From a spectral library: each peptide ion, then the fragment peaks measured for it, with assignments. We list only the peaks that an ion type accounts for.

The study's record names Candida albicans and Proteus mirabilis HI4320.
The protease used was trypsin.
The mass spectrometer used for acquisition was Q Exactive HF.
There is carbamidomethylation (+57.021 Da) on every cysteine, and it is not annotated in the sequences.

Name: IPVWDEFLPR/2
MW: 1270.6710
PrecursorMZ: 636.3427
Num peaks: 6
183.1492 46 a2
272.1711 26 y2
661.3695 47 y5
776.3969 64 y6
962.4747 100 y7
1061.5315 38 y8
Chance of being right: 99%

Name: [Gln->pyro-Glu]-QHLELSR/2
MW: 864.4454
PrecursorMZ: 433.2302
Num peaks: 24
157.1096 3 y1-H2O
158.0924 13 y1-NH3
175.1192 33 y1
183.1130 8 internal LS-H2O
201.1222 3 internal LS
215.1394 8 internal LE-CO
221.1036 86 a2
223.1553 8 internal HL-CO
243.1341 11 internal LE
245.1241 13 y2-NH3
249.0985 100 b2
251.1501 4 internal HL
262.1516 11 y2
334.1872 4 a3
357.2231 3 y3-H2O
358.2081 6 y3-NH3
362.1831 9 b3
375.2354 21 y3
486.2678 9 y4-H2O
487.2563 3 y4-NH3
491.2215 4 b4
504.2776 35 y4
599.3553 2 y5-H2O
617.3621 42 y5
Chance of being right: 99%